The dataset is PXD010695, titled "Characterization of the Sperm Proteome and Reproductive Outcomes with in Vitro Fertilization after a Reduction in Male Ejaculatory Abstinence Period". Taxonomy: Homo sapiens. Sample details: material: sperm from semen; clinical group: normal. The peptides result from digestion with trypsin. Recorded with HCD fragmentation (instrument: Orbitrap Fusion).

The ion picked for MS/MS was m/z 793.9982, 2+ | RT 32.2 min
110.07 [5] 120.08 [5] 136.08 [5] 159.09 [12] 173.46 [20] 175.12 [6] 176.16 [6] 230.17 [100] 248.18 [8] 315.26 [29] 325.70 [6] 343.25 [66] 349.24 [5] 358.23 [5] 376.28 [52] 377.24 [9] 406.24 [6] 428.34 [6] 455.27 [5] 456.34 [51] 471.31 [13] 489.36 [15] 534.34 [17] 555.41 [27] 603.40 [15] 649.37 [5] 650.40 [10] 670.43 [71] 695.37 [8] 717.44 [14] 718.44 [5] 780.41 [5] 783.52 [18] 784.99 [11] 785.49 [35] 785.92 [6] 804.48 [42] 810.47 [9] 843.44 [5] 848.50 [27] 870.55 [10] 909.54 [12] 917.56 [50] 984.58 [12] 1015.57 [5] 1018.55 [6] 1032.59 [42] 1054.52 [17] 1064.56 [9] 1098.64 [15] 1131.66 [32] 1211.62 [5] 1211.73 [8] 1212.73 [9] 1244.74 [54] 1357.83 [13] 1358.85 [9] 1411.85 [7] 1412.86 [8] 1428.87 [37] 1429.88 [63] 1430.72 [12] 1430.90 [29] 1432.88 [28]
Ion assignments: y1 +K[+229.1629] 376.28 | y2 +L 489.36 | y3 +N 603.40 | y4 +N 717.44 | y5 +S 804.48 | y6 +I 917.56 | y7 +D 1032.59 | y8 +V 1131.66 | y9 +L 1244.74 | b1 +[+229.1629]-I 343.25 | b2 +L 456.34 | b3 +V 555.41 | b4 +D 670.43 | b5 +I 783.52 | b6 +S 870.55 | b7 +N 984.58 | b8 +N 1098.64 | b9 +L 1211.73 | a1 315.26 | a2 428.34 | p-18^2 784.99 | p-17^2 785.49 | cleaved tag 230.17 | b9 isotope 1212.73
What it could be:
- [+229.1629]-ILVDISNNLK[+229.1629] (0.99)
Mods: a TMT 6/10/11-plex tag on the N-terminus and a TMT 6/10/11-plex tag on K10 | Chemical formula: C66[13C]8H129N15[15N]2O20 | Matched intensity: 62% | Measured neutral mass: 1585.982 Da | Order not fixed by the main ion series: none